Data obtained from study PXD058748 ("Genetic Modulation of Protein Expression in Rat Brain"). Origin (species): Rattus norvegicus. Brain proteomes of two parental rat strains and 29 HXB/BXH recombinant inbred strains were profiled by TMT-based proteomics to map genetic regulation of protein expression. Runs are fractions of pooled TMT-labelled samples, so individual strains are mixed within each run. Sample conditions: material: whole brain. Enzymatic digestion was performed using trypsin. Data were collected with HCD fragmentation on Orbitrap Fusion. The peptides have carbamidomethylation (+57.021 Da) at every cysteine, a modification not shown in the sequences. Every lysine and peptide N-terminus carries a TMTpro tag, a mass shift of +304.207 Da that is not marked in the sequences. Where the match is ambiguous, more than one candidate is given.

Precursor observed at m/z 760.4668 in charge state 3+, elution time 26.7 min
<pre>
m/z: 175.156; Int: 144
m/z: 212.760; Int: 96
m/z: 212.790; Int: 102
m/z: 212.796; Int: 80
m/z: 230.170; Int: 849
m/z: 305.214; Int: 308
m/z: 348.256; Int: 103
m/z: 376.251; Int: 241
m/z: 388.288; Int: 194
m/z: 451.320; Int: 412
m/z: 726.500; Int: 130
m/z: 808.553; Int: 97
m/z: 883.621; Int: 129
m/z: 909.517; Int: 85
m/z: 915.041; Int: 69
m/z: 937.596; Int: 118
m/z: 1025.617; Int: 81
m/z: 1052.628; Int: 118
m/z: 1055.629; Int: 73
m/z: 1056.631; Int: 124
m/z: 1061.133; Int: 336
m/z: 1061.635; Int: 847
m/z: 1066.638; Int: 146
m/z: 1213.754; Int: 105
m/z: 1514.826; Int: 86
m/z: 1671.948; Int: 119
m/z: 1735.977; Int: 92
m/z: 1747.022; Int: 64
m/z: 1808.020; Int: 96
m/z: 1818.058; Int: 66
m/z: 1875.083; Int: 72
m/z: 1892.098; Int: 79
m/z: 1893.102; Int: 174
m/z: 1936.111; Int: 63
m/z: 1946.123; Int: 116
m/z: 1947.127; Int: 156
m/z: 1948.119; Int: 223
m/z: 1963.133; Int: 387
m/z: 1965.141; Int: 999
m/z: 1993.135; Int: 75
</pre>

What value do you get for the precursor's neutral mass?
2278.379 Da, found by subtracting 1.00728 from the m/z and multiplying the difference by 3.

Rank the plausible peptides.
1. AKEEGSWKK, 99%

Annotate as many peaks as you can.
mz,ion
451.320,y1
305.214,cleaved tag
376.251,b1
1066.638,b4
883.621,y2
937.596,b3
1213.754,y5
348.256,a1
808.553,b2
915.041,b8++